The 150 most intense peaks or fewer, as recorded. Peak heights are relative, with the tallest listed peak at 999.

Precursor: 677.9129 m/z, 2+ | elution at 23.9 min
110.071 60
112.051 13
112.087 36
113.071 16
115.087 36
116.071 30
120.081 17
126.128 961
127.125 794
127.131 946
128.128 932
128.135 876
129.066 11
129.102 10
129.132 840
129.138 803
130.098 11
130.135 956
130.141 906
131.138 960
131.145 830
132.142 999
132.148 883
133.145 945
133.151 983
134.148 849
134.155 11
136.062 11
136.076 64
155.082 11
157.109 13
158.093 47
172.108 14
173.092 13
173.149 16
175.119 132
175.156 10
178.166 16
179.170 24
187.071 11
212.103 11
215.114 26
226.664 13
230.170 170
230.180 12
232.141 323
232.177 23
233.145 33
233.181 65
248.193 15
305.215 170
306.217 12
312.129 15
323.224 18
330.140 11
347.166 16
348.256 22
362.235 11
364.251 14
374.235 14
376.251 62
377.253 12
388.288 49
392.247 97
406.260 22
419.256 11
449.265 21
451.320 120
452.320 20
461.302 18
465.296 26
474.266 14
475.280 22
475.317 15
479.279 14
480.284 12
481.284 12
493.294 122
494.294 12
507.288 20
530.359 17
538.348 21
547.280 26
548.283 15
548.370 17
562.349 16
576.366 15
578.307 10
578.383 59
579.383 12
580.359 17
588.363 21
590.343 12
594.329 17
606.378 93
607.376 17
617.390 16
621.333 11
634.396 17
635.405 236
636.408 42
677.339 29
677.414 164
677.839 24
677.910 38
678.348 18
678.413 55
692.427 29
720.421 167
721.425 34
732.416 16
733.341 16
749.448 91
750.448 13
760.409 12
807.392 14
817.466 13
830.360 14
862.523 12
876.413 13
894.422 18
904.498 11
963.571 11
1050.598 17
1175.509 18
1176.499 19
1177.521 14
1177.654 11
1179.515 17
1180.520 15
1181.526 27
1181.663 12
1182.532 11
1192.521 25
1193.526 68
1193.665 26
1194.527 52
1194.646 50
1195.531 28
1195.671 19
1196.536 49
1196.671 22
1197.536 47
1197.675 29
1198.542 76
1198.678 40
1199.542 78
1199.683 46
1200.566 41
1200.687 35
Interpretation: [+304.2071]-STINPSK[+304.2071] (confidence 0.99)
Modifications: a TMTpro tag on the N-terminus and a TMTpro tag on K7; Elemental formula: C47[13C]14H105N11[15N]4O18; Calculated monoisotopic mass: 1353.8113 Da; Precursor mass error: -0.0 ppm; Share of listed intensity explained: 84%; From protein: Nucleolar GTP-binding protein 2 (GNL2, Q13823); Organism: Homo sapiens; Neutral mass: 1353.811 Da
Peak annotations:
126.128	reporter
127.125	reporter
127.131	reporter
128.128	reporter
128.135	reporter
129.132	reporter
129.138	reporter
130.135	reporter
130.141	reporter
131.138	reporter
131.145	reporter
132.142	reporter
132.148	reporter
133.145	reporter
133.151	reporter
134.148	reporter
134.155	reporter
305.215	cleaved tag
306.217	cleaved tag+i
364.251	a1
392.247	b1
451.320	y1
452.320	y1+i
465.296	a2
475.280	b2-H2O
493.294	b2
494.294	b2+i
538.348	y2
578.383	a3
579.383	a3+i
588.363	b3-H2O
606.378	b3
607.376	b3+i
617.390	y3-H2O
635.405	y3
636.408	y3+i
677.910	parent^2
678.413	parent^2+i
692.427	a4
720.421	b4
721.425	b4+i
732.416	y4-NH3
749.448	y4
750.448	y4+i
817.466	b5
862.523	y5
904.498	b6
963.571	y6

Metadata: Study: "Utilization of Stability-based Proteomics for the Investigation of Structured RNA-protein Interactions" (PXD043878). Sample: Homo sapiens. Sample conditions: strain: LNCaP; material: nuclear lysate. Protein digestion was performed with trypsin. The spectra come from Orbitrap Exploris 480, and fragmentation was by HCD.